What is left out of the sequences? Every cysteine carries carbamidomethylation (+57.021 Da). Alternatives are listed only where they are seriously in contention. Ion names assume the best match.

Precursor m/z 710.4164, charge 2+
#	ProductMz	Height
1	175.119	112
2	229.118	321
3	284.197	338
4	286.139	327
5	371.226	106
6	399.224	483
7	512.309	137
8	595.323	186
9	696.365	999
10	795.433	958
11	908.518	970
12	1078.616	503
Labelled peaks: 175.119 [y1] | 229.118 [b2] | 284.197 [int. LGL] | 286.139 [int. DLG] | 371.226 [a4] | 399.224 [b4] | 512.309 [b5] | 595.323 [y5] | 696.365 [y6] | 795.433 [y7] | 908.518 [y8] | 1078.616 [y10]
Proposed sequence: IDLGLLVTGVTYR
Confidence: 99%
Runners-up: none close
Molecular formula: C65H110N16O19
Calculated mass: 1418.8133 Da
Precursor mass error: +3.5 ppm
Species: Amycolatopsis mediterranei
Measured neutral mass: 1418.818 Da

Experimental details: The sample analysed here came from Amycolatopsis mediterranei S699. The sample: material: cells. Digestion of the proteins employed trypsin. Instrument = Q Exactive.